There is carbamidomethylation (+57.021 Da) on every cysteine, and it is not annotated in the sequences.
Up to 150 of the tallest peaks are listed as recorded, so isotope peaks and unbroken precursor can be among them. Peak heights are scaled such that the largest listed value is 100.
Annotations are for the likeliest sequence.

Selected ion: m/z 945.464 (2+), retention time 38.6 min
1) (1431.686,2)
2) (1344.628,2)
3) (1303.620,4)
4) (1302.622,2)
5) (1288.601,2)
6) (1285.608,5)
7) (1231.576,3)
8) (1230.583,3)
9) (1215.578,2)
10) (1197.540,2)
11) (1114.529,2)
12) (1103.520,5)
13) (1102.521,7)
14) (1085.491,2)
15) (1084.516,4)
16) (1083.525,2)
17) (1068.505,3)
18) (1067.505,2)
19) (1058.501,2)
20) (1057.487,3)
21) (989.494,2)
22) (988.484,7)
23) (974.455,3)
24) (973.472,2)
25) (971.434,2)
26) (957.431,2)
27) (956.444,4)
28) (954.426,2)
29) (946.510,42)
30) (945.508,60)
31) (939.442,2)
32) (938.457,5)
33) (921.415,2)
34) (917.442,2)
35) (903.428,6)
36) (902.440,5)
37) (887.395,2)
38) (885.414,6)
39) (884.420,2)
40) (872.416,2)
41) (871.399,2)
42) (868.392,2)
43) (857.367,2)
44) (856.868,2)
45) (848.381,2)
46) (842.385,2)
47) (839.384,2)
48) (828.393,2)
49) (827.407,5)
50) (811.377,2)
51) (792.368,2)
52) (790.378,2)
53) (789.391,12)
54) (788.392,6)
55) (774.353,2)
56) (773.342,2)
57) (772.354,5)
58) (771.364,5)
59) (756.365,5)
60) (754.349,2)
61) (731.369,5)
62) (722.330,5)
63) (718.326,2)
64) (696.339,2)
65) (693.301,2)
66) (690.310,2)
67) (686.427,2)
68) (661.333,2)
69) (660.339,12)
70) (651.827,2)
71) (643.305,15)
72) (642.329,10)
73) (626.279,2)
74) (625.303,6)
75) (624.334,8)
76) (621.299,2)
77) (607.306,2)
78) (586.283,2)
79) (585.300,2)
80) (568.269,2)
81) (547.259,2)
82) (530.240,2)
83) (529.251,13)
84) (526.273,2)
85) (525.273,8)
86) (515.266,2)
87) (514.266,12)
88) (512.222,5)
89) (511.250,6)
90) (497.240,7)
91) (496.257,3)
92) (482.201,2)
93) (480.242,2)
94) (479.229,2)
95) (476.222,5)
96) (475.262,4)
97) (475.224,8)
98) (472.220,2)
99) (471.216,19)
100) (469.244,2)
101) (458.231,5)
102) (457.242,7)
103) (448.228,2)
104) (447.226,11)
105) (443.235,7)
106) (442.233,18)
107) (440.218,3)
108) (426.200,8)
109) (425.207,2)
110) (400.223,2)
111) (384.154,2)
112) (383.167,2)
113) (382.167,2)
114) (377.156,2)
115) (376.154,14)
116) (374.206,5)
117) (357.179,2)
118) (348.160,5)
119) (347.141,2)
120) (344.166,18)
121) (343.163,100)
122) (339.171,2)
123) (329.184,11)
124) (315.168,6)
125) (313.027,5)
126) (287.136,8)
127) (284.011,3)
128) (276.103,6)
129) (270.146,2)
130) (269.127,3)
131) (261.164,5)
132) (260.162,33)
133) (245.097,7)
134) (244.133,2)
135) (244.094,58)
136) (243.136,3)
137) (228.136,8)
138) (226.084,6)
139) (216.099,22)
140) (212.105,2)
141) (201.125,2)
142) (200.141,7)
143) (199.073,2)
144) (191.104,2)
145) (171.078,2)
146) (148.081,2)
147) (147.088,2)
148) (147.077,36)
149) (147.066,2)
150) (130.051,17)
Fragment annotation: 130.051 (y_1-NH3); 147.077 (y_1); 148.081 (y_1 13C); 200.141 (internal-NL-CO); 201.125 (internal-SL); 216.099 (a_2); 226.084 (b_2-H2O); 228.136 (internal-NL); 243.136 (y_2-NH3); 244.094 (b_2); 245.097 (b_2 13C); 260.162 (y_2); 261.164 (y_2 13C); 269.127 (internal-ATN-H2O); 276.103 (internal-M(ox)Q); 287.136 (internal-ATN); 315.168 (a_3); 329.184 (internal-TNL); 343.163 (b_3); 344.166 (b_3 13C); 347.141 (internal-M(ox)QA); 348.160 (internal-SLM(ox)); 357.179 (y_3-NH3); 374.206 (y_3); 400.223 (internal-ATNL); 425.207 (b_4-NH3); 442.233 (b_4); 443.235 (b_4 13C); 447.226 (internal-VSLM(ox)); 448.228 (internal-VSLM(ox) 13C); 457.242 (y_4-H2O); 458.231 (y_4-NH3); 476.222 (internal-SLM(ox)Q); 511.250 (b_5-H2O); 585.300 (y_6-H2O); 586.283 (y_6-NH3); 624.334 (b_6-H2O); 642.329 (y_7-H2O); 643.305 (y_7-NH3); 660.339 (y_7); 731.369 (y_8); 771.364 (b_7-H2O); 772.354 (b_7-NH3); 788.392 (y_9); 789.391 (b_7); 884.420 (y_10-H2O); 885.414 (y_10-NH3); 902.440 (y_10); 917.442 (b_8); 956.444 (y_11-NH3); 973.472 (y_11); 988.484 (b_9); 989.494 (b_9 13C); 1083.525 (y_12-H2O); 1084.516 (b_10-H2O); 1085.491 (b_10-NH3); 1102.521 (b_10); 1103.520 (b_10 13C); 1230.583 (b_12); 1231.576 (b_12 13C); 1344.628 (b_14)
Interpretation: NEVVSLM(ox)QANGAGGATNLQ (near certain)
Mods: oxidation on M7
Matched intensity: 60%
From protein: Cyclin-dependent kinase 4 inhibitor C (CDKN2C, P42773)
Protein positions: 150-168
Protein's organism: Homo sapiens
Order not shown by the fragments: N1-E2, S5-M7, A15-T16

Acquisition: The sample analysed here came from Homo sapiens. Peptide fragmentation: HCD.